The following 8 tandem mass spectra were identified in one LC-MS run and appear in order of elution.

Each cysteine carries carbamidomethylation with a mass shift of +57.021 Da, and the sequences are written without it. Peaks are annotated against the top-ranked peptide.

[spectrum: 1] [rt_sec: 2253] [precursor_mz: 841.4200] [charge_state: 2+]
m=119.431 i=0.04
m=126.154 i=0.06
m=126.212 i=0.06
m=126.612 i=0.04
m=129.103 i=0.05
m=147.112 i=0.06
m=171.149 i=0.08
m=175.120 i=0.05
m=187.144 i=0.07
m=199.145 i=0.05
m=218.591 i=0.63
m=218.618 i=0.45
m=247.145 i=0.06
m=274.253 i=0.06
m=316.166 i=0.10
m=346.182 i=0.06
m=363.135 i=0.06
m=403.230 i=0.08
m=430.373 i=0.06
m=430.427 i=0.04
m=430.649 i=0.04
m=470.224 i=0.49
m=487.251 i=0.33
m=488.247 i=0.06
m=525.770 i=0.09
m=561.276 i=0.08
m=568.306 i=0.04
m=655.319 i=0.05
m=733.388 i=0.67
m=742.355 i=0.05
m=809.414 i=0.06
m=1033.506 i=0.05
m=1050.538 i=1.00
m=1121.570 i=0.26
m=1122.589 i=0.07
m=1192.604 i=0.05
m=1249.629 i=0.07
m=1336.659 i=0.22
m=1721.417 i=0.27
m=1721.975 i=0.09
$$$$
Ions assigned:
ion	m/z
y1 +R	175.120
y3 +VE	403.230
y5 +HD	655.319
y9	1050.538
y9++	525.770
y10 +A	1121.570
y11 +A	1192.604
y12 +G	1249.629
y13 +S	1336.659
y14++ +M[Oxidation]	742.355
b2 +VV	199.145
b3 +M[Oxidation]	346.182
b6 +SGA	561.276
y9-NH3	1033.506
a2	171.149
internal M[Oxidation]SGA	363.135
Putative peptide: VVM[Oxidation]SGAAPIGQHDVER
Confidence: 99%

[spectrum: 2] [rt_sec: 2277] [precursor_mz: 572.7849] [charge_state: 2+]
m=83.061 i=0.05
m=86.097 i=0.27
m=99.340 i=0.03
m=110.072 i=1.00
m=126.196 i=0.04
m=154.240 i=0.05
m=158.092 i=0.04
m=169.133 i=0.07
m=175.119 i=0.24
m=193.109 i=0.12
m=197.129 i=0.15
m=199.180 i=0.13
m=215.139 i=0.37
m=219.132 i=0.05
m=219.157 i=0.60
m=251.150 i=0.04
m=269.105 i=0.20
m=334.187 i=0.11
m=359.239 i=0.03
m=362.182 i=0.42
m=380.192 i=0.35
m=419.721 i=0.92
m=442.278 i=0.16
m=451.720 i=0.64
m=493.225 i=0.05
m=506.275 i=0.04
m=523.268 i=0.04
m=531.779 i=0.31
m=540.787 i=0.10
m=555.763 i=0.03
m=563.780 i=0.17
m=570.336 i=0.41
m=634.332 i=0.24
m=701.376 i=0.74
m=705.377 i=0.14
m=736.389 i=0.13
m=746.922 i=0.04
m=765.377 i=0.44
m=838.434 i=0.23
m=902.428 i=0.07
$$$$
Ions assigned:
ion	m/z
y1 +R	175.119
y3 +AL	359.239
y4 +M[Oxidation]	506.275
y5 +Q	634.332
y6 +M	765.377
y7 +H	902.428
y7++	451.720
b3 +EIH	380.192
y1-NH3	158.092
y4-CH4SO	442.278
y5-CH4SO	570.336
y6-CH4SO	701.376
y7-CH4SO	838.434
y7-CH4SO++	419.721
b3-H2O	362.182
b4-H2O	493.225
a2	215.139
precursor-CH4SO++	540.787
precursor-H2O++	563.780
internal IH	251.150
internal HM	269.105
Imm-L/I	86.097
Imm-H	110.072
Putative peptide: EIHMQM[Oxidation]ALR
Confidence: 99%

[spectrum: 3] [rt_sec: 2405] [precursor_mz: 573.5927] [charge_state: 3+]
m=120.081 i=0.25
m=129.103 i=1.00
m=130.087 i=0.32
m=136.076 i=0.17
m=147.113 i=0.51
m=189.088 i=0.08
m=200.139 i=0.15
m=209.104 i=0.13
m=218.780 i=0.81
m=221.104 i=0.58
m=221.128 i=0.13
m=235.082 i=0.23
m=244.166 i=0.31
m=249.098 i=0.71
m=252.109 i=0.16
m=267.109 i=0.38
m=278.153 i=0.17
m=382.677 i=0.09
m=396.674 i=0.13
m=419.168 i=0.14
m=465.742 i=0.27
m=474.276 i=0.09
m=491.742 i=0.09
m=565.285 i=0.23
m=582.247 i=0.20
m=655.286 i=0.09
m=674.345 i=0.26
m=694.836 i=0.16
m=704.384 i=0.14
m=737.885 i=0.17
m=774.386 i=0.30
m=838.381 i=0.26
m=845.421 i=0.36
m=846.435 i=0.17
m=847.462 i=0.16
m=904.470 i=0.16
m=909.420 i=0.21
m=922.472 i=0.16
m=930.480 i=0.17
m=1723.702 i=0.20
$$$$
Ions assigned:
ion	m/z
y1 +K	147.113
y2 +M	278.153
y7	838.381
y8 +A	909.420
b2 +EH	267.109
y1-H2O	129.103
y1-NH3	130.087
y4-CH4SO	474.276
y7-CH4SO	774.386
y8-CH4SO	845.421
b2-H2O	249.098
b6-H2O	655.286
b7-H2O++	396.674
b11-H2O++	582.247
Imm-F	120.081
Putative peptide: EHSTFAHAGQDLM[Oxidation]MK
Confidence: 85%

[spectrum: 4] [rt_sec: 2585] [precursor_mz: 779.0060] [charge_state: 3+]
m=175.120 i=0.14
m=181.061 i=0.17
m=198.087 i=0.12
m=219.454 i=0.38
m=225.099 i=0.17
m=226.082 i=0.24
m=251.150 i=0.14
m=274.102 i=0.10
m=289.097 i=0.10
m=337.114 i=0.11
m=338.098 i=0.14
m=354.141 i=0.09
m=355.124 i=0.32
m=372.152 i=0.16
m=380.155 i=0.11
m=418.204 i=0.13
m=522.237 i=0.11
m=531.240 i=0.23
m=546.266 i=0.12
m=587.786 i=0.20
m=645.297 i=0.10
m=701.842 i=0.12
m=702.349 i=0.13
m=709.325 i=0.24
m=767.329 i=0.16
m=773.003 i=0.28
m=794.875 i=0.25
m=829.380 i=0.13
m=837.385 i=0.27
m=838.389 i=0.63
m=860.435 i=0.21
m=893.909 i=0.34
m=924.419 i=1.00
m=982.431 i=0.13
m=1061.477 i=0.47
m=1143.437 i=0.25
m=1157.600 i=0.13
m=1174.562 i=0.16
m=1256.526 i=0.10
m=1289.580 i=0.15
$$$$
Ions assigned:
ion	m/z
y1 +R	175.120
y3 +NE	418.204
y4 +Q	546.266
y5 +Y	709.325
y6 +Q	837.385
y7 +S	924.419
y8 +H	1061.477
y8++	531.240
y9 +L	1174.562
y9++	587.786
y10 +D	1289.580
y10++	645.297
y11++ +L	701.842
y13++ +GE	794.875
y14++ +S	838.389
y16++ +CQ	982.431
b3 +QNE	372.152
y8-H2O++	522.237
y14-H2O++	829.380
y15-NH3++	893.909
b2-H2O	225.099
b2-NH3	226.082
b3-H2O	354.141
b3-NH3	355.124
b10-H2O	1143.437
b11-H2O	1256.526
precursor-H2O+++	773.003
internal LH	251.150
internal SGE	274.102
internal CQ	289.097
y11++ isotope	702.349
Putative peptide: QNECQSGELDLHSQYQNER
Confidence: 99%

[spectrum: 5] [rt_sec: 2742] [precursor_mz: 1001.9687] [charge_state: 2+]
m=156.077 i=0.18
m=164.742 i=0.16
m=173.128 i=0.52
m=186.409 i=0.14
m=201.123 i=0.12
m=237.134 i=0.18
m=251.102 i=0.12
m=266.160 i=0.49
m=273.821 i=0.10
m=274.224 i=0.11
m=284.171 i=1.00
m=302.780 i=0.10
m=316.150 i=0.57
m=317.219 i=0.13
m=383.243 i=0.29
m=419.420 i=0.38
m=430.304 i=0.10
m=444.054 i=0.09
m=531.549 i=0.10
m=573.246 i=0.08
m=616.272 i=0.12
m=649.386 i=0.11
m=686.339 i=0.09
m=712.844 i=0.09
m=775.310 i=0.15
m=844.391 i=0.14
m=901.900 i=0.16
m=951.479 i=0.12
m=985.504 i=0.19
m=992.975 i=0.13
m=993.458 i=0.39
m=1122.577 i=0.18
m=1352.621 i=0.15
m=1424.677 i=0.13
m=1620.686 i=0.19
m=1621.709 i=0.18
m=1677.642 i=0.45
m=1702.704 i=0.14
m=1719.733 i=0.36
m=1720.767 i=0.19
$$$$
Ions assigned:
ion	m/z
y2 +HK	284.171
y3 +V	383.243
y9	985.504
y10 +H	1122.577
y12 +DD	1352.621
y15++ +YTA	844.391
y16++ +D	901.900
b2 +TV	201.123
b3 +D	316.150
b15	1620.686
b16 +V	1719.733
y2-H2O	266.160
b16-NH3	1702.704
a2	173.128
precursor-NH3++	993.458
internal VH	237.134
Putative peptide: TVDYTADDHNGFNAVVHK
Confidence: 90%

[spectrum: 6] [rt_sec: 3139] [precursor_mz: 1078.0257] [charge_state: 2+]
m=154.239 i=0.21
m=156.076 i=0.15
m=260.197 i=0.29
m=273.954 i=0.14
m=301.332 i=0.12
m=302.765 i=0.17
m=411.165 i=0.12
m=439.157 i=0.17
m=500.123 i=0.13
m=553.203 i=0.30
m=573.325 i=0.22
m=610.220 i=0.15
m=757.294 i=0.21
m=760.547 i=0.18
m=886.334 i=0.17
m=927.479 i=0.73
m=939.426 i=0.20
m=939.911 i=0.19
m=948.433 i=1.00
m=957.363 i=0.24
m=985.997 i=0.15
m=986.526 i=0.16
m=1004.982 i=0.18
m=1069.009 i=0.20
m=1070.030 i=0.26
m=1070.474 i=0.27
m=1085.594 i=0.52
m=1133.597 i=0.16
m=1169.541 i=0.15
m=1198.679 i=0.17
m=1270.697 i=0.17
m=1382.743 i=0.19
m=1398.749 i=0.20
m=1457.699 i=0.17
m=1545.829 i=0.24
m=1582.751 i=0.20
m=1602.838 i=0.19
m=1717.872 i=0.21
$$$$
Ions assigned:
ion	m/z
y2 +IK	260.197
y5 +PTD	573.325
y8 +QRE	986.526
y9 +V	1085.594
y10 +I	1198.679
y12 +EA	1398.749
y13 +F	1545.829
y14 +G	1602.838
y16++ +HN	927.479
b4	439.157
b5 +N	553.203
b6 +G	610.220
b7 +F	757.294
b8 +E	886.334
b9 +A	957.363
b10 +I	1070.474
b11 +V	1169.541
b14 +QRE	1582.751
b17++ +PTD	948.433
b18++ +I	1004.982
b17-H2O++	939.426
b17-NH3++	939.911
a4	411.165
precursor-H2O++	1069.009
Putative peptide: ADDHNGFEAIVQREPTDIK
Confidence: 99%

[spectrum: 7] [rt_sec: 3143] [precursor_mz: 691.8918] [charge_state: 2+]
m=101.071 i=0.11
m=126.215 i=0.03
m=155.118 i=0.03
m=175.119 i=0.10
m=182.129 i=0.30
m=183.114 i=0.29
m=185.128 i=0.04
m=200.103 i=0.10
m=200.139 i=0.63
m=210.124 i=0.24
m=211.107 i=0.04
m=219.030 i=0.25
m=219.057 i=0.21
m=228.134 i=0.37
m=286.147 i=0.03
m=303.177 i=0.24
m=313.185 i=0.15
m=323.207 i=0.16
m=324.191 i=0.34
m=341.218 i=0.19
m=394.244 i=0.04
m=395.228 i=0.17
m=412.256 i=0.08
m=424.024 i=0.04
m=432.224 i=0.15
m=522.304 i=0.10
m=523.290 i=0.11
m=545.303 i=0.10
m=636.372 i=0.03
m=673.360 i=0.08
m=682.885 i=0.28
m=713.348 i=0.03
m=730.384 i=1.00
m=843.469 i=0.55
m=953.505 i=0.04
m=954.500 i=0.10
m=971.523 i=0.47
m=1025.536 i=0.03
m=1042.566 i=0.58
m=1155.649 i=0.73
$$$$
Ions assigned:
ion	m/z
y1 +R	175.119
y2 +Q	303.177
y3 +E	432.224
y4 +I	545.303
y5 +Q	673.360
y6 +G	730.384
y7 +I	843.469
y8 +Q	971.523
y9 +A	1042.566
y10 +L	1155.649
b2 +QV	228.134
b3 +L	341.218
b4 +A	412.256
y2-NH3	286.147
y6-NH3	713.348
y8-H2O	953.505
y8-NH3	954.500
y9-NH3	1025.536
b2-H2O	210.124
b2-NH3	211.107
b3-H2O	323.207
b3-NH3	324.191
b4-H2O	394.244
b4-NH3	395.228
b5-H2O	522.304
b5-NH3	523.290
b6-NH3	636.372
a1	101.071
a2	200.139
precursor-H2O++	682.885
internal LA	185.128
internal AQ	200.103
internal LAQ	313.185
Putative peptide: QVLAQIGQIEQR
Confidence: 99%

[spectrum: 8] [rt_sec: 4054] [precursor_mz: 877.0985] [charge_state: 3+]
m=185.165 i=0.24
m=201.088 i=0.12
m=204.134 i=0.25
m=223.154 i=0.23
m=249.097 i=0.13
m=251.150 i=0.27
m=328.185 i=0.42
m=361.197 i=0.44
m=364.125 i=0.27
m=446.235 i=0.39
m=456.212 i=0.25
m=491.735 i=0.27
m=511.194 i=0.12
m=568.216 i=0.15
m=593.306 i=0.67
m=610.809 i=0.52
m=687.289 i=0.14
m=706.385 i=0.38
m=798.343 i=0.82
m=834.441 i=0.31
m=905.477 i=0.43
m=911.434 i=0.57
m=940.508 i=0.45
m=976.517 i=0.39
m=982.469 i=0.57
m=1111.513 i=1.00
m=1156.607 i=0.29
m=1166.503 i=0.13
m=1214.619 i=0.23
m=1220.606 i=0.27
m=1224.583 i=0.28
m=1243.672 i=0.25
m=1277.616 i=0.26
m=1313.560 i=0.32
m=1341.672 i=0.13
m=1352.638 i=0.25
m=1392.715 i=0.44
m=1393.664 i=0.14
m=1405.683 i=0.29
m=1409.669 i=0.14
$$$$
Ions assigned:
ion	m/z
y2 +GK	204.134
y5 +GNA	446.235
y6 +F	593.306
y7 +I	706.385
y8 +Q	834.441
y9 +A	905.477
y10 +A	976.517
y12 +PM[Oxidation]	1220.606
y12++	610.809
y13 +G	1277.616
y15 +GA	1405.683
b2 +HI	251.150
b7	798.343
b8 +L	911.434
b8++	456.212
b9 +A	982.469
b9++	491.735
b10 +E	1111.513
b11 +I	1224.583
b13 +GA	1352.638
b14 +G	1409.669
y12-CH4SO	1156.607
a2	223.154
internal AE	201.088
Putative peptide: HITEMGELAEIGAGPM[Oxidation]AAQIFGNAGK
Confidence: 99%

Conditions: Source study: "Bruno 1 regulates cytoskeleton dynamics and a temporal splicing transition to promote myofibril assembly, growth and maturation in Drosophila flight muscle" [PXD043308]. The sample was taken from Drosophila melanogaster. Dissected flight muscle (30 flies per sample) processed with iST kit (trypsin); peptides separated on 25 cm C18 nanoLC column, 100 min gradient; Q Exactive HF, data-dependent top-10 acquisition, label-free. Recorded for this sample: material: flight muscle. Proteins were cut into peptides with trypsin. Spectra were recorded on Q Exactive HF using HCD fragmentation.